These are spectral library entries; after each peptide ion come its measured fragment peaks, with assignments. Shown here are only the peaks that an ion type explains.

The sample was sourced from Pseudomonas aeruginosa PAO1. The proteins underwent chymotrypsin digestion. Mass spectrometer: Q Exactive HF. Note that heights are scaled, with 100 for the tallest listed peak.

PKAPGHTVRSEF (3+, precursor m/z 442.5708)
110.071[83] immonium H
120.081[24] immonium F
127.087[5] internal PG-CO
141.102[16] internal AP-CO
155.081[13] internal PG
167.092[8] internal GH-CO
169.097[9] internal AP
195.087[18] internal GH
200.139[5] internal KA
217.082[5] internal SE
226.154[16] b2
292.140[15] internal PGH
297.192[9] b3
357.224[4] internal TVR
363.176[4] internal APGH
521.234[8] y4-NH3
538.261[14] y4
560.328[17] a6
588.324[4] b6
637.330[37] y5
720.367[9] y6-H2O
738.376[100] y6
857.423[67] y7-H2O
875.435[59] y7
914.441[47] y8-H2O
932.457[59] y8
1029.508[89] y9
1082.537[7] y10-H2O
1100.542[15] y10
ID confidence: almost certain

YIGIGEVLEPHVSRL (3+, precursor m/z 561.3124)
102.055[3] immonium E
110.071[4] immonium H
136.075[98] immonium Y
143.118[24] internal IG-CO
159.076[5] internal GE-CO
171.113[10] internal IG
185.165[4] internal VL-CO
187.071[20] internal GE
201.123[5] internal EV-CO
213.160[4] internal VL
228.134[9] internal GIG
229.118[4] internal EV
235.119[11] internal PH
243.134[2] internal LE
249.159[69] a2
277.154[14] b2
286.140[17] internal GEV
300.155[4] internal IGE
334.177[13] b3
357.176[5] internal GIGE
375.234[8] y3
399.224[2] internal IGEV
474.303[9] y4
594.334[2] y5-NH3
611.361[12] y5
691.390[6] y6-NH3
708.415[100] y6
819.445[15] y7-H2O
837.455[23] y7
950.543[30] y8
1049.613[7] y9
1235.672[14] y11
ID confidence: almost certain

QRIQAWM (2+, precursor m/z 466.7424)
101.071[3] a1
104.053[13] immonium M
150.058[26] y1
159.091[100] immonium W
230.128[5] internal AW-CO
254.652[3] b4-H2O++
255.145[2] b4-NH3++
258.122[3] internal AW
268.138[16] b2-NH3
285.166[9] b2
336.135[2] y2
370.255[3] a3
381.223[5] b3-NH3
398.249[8] b3
498.312[15] a4
508.300[2] b4-H2O
509.283[6] b4-NH3
526.308[30] b4
569.350[71] a5
579.334[2] b5-H2O
580.323[6] b5-NH3
597.347[39] b5
755.428[31] a6
783.425[6] b6
ID confidence: almost certain